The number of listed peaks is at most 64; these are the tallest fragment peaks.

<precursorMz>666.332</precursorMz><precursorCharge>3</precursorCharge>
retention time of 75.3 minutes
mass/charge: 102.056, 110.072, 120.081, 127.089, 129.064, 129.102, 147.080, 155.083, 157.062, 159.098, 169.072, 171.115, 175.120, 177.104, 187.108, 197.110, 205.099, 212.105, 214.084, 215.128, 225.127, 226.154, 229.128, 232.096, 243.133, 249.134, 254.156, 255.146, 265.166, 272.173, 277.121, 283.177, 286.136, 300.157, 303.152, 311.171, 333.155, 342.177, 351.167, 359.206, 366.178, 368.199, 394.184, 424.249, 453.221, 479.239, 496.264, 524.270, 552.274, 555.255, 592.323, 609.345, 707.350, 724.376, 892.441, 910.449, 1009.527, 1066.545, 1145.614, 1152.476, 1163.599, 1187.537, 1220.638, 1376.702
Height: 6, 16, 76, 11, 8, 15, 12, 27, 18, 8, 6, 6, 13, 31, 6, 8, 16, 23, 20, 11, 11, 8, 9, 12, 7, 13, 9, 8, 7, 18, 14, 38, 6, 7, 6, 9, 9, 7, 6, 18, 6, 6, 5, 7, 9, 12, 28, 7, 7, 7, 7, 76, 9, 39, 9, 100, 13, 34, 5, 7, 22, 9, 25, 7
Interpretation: SSGFELGVGPGVWDIHSPR
Confidence: high
Close rivals: -
Chemical formula: C90H133N25O27
Bonds covered: 12 of 18
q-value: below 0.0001
Protein match: 5-methyltetrahydropteroyltriglutamate--homocysteine methyltransferase (metE, Q8NRB3)
Protein positions: 666-684
Protein's organism: Corynebacterium glutamicum
Residues whose order the peaks leave open: S1-G3, F4-L6, G7-G9
Labelled peaks: immonium E 102.056; immonium H 110.072; immonium F 120.081; internal-GP 155.083; b2-H2O 157.062; internal-LG 171.115; y1 175.120; internal-GF-CO 177.104; internal-GF 205.099; internal-GPG 212.105; b3-H2O 214.084; b3 232.096; internal-EL 243.133; y2-NH3 255.146; y2 272.173; internal-FE 277.121; internal-ELG 300.157; internal-GVGP 311.171; y3-NH3 342.177; y3 359.206; internal-DIH 366.178; y4-NH3 479.239; y4 496.264; internal-PGVWD 555.255; y5-NH3 592.323; y5 609.345; y6-NH3 707.350; y6 724.376; y7-H2O 892.441; y7 910.449; y8 1009.527; y9 1066.545; y10 1163.599; y13 1376.702

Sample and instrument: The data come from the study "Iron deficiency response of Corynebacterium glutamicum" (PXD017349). Sample: Corynebacterium glutamicum ATCC 13032. Cells disrupted by bead beating; soluble proteins digested in solution with trypsin; ultrafiltered through a 10 kDa filter; nanoLC-MS/MS shotgun (DDA) and SWATH-MS on a TripleTOF 6600. Sample conditions: strain: ATCC 13032; genotype: wild type; material: cells; medium: glucose minimal medium; time: late exponential phase; treatment: regular iron; dose: 36 µM iron. Peptides were generated by digestion with trypsin. Spectra were acquired on TripleTOF 6600.